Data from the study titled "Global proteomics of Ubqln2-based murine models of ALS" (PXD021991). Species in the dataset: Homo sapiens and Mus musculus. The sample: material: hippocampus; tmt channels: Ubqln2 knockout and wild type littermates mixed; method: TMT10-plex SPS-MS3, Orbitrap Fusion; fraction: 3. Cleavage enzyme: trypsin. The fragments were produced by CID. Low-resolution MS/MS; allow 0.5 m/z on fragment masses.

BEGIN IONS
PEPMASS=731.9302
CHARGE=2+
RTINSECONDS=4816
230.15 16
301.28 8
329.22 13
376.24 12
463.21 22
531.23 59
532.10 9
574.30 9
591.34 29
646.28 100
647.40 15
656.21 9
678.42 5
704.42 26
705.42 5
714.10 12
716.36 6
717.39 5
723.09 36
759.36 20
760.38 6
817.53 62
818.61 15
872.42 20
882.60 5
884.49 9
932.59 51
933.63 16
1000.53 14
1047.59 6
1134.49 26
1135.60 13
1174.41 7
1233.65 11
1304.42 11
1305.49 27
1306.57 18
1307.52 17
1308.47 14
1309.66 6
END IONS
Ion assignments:
| m/z | ion |
|---|---|
| 376.24 | y1+ |
| 463.21 | y2+ |
| 591.34 | y3+ |
| 704.42 | y4+ |
| 817.53 | y5+ |
| 932.59 | y6+ |
| 1047.59 | y7+ |
| 1134.49 | y8+ |
| 329.22 | b1+ |
| 531.23 | b3+ |
| 646.28 | b4+ |
| 759.36 | b5+ |
| 872.42 | b6+ |
| 1000.53 | b7+ |
| 574.30 | y3-NH3+ |
| 301.28 | a1+ |
| 723.09 | parent-H2O++ |
| 532.10 | b3+ M+1 |
| 647.40 | b4+ M+1 |
| 705.42 | y4+ M+1 |
| 760.38 | b5+ M+1 |
| 818.61 | y5+ M+1 |
| 933.63 | y6+ M+1 |
| 1135.60 | y8+ M+1 |
Peptide: [+229.1629]-VSN[+0.9840]DIIQSK[+229.1629] (0.99)
Mods: a TMT 6/10/11-plex tag on the N-terminus, deamidation on N3 and a TMT 6/10/11-plex tag on K9 | Chemical formula: C58[13C]8H113N13[15N]2O21 | Mass error: +1.0 ppm | Intensity explained: 77% | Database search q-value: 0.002